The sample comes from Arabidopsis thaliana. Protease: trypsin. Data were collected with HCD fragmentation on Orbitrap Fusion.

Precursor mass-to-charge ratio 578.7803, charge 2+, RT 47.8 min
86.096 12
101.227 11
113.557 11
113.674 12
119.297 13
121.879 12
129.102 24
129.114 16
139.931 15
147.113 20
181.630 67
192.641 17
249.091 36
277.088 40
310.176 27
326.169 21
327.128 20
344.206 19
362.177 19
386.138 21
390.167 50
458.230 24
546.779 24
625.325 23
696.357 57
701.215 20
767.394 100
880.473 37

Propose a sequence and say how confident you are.
* M(ox)EIAADSLYK	firm, 99%

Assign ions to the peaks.
147.113 [y1], 310.176 [y2], 625.325 [y5], 696.357 [y6], 767.394 [y7], 880.473 [y8], 277.088 [b2], 390.167 [b3], 129.102 [y1-18], 326.169 [b3-64], 249.091 [a2], 362.177 [a3], 546.779 [prec-64^2+], 86.096 [immonium L/I]

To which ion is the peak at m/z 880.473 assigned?
At m/z 880.473: y8, corresponding to the last 8 residues (IAADSLYK), charge 1+.

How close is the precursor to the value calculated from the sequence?
m/z calculated: 578.7814. Resulting error: -1.8 ppm.

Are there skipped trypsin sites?
No missed sites.

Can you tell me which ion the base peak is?
Peak m/z 767.394 -> y7: the last 7 residues (AADSLYK), charge 1+.